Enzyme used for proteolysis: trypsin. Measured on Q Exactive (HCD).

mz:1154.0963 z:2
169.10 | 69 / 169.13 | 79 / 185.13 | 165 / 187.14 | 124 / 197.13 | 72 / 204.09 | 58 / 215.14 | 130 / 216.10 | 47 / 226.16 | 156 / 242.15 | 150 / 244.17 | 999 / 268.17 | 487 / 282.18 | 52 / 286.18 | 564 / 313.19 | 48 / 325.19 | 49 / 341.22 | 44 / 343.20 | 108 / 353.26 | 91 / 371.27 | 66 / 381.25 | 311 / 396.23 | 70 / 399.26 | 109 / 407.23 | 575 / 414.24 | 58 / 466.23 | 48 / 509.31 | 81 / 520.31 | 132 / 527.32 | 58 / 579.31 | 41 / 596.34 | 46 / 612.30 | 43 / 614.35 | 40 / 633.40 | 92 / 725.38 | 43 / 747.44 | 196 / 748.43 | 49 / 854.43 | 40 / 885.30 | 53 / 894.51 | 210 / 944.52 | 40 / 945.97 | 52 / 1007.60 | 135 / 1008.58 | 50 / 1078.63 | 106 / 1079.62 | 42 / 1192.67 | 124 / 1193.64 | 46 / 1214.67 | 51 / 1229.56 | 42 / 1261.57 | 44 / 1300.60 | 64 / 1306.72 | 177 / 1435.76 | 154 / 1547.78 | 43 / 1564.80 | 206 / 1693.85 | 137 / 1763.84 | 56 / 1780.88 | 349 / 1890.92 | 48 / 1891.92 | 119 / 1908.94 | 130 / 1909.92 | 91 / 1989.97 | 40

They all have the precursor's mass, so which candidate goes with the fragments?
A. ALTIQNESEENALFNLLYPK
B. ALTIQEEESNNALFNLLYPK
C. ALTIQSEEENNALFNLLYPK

C, i.e. ALTIQSEEENNALFNLLYPK. Matched b and y ions by option: 17 for A, 18 for B and 22 for C.

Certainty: 99%
Identified fragments: b2 = 185.13 | internal LT-CO = 187.14 | internal LT-H2O = 197.13 | internal LT = 215.14 | internal QS = 216.10 | y2-H2O = 226.16 | internal IQ = 242.15 | y2 = 244.17 | b3-H2O = 268.17 | b3 = 286.18 | internal TIQ-H2O = 325.19 | internal NLL = 341.22 | internal TIQ = 343.20 | a4 = 371.27 | b4-H2O = 381.25 | b4 = 399.26 | y3 = 407.23 | b5-H2O = 509.31 | y4 = 520.31 | b5 = 527.32 | b6-H2O = 596.34 | b6 = 614.35 | y5 = 633.40 | b7-H2O = 725.38 | y6 = 747.44 | b8-H2O = 854.43 | y7 = 894.51 | y16-H2O++ = 945.97 | y8 = 1007.60 | y9 = 1078.63 | y10 = 1192.67 | b11 = 1229.56 | b12 = 1300.60 | y11 = 1306.72 | y12 = 1435.76 | y13-NH3 = 1547.78 | y13 = 1564.80 | y14 = 1693.85 | y15-NH3 = 1763.84 | y15 = 1780.88 | y16-H2O = 1890.92 | y16-NH3 = 1891.92 | y16 = 1908.94